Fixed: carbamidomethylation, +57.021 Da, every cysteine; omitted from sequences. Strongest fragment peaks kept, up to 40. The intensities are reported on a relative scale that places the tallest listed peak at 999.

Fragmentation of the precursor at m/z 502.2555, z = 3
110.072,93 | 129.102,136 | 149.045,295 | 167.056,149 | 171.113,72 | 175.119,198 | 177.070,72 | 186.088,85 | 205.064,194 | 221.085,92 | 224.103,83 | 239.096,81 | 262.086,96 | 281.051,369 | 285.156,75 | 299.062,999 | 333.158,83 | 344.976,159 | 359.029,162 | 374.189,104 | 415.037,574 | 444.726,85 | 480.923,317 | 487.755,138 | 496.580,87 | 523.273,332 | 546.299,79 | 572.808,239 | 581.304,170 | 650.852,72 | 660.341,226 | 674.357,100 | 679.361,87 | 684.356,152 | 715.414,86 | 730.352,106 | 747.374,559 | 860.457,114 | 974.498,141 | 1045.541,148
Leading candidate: M[Oxidation]GGVVANISNQKDR (99%)
Molecular formula: C60H105N21O22S
Theoretical neutral mass: 1503.7464 Da
Error: -1.1 ppm
Share of listed intensity explained: 50%
From protein: Outer membrane lipoprotein Slp, putative (VC_1987, Q9KQL1)
Position in protein: 72-85
Protein's organism: Vibrio cholerae
Residues whose order the peaks leave open: Q11-D13
Annotation: 171.113 int VA, 175.119 y1, 177.070 a2, 186.088 int AN, 205.064 b2, 262.086 b3, 285.156 int VAN, 374.189 y6^2, 480.923 precursor-CH4SO^3, 487.755 y8^2, 496.580 precursor-NH3^3, 523.273 y9^2, 546.299 y4, 572.808 y10^2, 581.304 b7-CH4SO, 650.852 y12^2, 660.341 y5, 679.361 y13^2, 730.352 y6-NH3, 747.374 y6, 860.457 y7, 974.498 y8, 1045.541 y9

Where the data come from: The sample originates from Vibrio cholerae O1 biovar El Tor str. N16961. The sample: strain: N16961; material: membrane fraction; fraction: gel band 10. Enzyme: trypsin. Instrument for these spectra: Orbitrap Fusion Lumos.